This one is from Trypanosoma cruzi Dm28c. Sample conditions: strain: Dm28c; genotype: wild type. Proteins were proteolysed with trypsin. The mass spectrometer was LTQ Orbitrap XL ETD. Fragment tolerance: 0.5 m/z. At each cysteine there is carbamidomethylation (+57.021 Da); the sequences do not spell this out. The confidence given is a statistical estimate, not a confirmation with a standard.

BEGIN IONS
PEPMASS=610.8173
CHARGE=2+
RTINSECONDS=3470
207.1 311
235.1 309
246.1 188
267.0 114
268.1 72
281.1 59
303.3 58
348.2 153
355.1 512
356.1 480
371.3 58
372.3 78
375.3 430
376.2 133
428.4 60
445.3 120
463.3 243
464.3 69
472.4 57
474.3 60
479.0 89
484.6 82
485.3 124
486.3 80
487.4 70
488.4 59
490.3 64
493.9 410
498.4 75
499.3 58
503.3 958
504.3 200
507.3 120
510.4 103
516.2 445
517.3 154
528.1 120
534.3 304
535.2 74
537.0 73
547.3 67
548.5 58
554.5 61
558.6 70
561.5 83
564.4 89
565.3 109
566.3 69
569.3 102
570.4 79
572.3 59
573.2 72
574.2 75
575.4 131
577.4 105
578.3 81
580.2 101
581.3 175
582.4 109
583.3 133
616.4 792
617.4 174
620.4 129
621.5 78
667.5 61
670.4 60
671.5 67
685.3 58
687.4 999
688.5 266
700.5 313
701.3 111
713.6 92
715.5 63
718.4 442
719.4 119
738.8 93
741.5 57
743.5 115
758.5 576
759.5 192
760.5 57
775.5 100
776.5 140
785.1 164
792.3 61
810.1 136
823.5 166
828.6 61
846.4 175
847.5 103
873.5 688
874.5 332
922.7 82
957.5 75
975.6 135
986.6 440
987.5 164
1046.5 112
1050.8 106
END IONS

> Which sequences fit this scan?
SFLDAALQEAR - 0.99

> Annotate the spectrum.
207.1: a2+; 235.1: b2+; 246.1: y2+; 348.2: b3+; 375.3: y3+; 376.2: y3+ isotope; 445.3: b4-H2O+; 463.3: b4+; 464.3: b4+ isotope; 485.3: y4-H2O+; 493.9: y9++; 503.3: y4+; 504.3: y4+ isotope; 516.2: b5-H2O+; 517.3: b5-H2O+ isotope; 534.3: b5+; 535.2: b5+ isotope; 577.4: a6+; 616.4: y5+; 617.4: y5+ isotope; 670.4: y6-NH3+; 687.4: y6+; 688.5: y6+ isotope; 718.4: b7+; 719.4: b7+ isotope; 741.5: y7-NH3+; 758.5: y7+; 759.5: y7+ isotope; 828.6: b8-H2O+; 846.4: b8+; 847.5: b8+ isotope; 873.5: y8+; 874.5: y8+ isotope; 957.5: b9-H2O+; 975.6: b9+; 986.6: y9+; 987.5: y9+ isotope; 1046.5: b10+

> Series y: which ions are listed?
y2, y3, y4, y5, y6, y7, y8 and y9.

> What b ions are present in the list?
b2, b3, b4, b5, b7, b8, b9 and b10.

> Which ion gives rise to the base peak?
m/z 687.4 is labelled y6+, which refers to the last 6 residues (ALQEAR), charge 1+.

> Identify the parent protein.
Putative retrotransposon hot spot (RHS) protein (C4B63_24g365, A0A2V2VEA7), residues 342 to 352; number of other genes with the same peptide: 4.